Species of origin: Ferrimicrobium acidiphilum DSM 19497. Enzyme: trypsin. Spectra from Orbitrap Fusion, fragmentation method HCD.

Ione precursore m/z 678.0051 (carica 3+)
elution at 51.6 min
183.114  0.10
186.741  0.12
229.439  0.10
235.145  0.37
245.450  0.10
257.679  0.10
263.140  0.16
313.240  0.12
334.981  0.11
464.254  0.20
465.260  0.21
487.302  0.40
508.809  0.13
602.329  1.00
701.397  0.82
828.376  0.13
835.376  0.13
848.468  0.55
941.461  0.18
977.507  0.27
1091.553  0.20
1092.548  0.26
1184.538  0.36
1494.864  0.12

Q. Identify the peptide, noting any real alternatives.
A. YVSTETFLNEFVDAIQR (99%)

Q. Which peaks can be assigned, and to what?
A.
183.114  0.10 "unassigned"
186.741  0.12 "unassigned"
229.439  0.10 "unassigned"
235.145  0.37 "a2"
245.450  0.10 "unassigned"
257.679  0.10 "unassigned"
263.140  0.16 "b2"
313.240  0.12 "unassigned"
334.981  0.11 "unassigned"
464.254  0.20 "unassigned"
465.260  0.21 "unassigned"
487.302  0.40 "y4"
508.809  0.13 "unassigned"
602.329  1.00 "y5"
701.397  0.82 "y6"
828.376  0.13 "b7"
835.376  0.13 "unassigned"
848.468  0.55 "y7"
941.461  0.18 "b8"
977.507  0.27 "y8"
1091.553  0.20 "y9"
1092.548  0.26 "y9+i"
1184.538  0.36 "b10"
1494.864  0.12 "unassigned"

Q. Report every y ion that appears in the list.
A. y4, y5, y6, y7, y8 and y9.

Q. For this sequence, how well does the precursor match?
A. The deviation from the calculated m/z of 678.0056 is -0.7 ppm.

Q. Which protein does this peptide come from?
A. Chromosomal replication initiator protein DnaA (dnaA1, A0A0D8FTJ1), residues 191 to 207.

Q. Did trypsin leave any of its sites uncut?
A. Count: 0.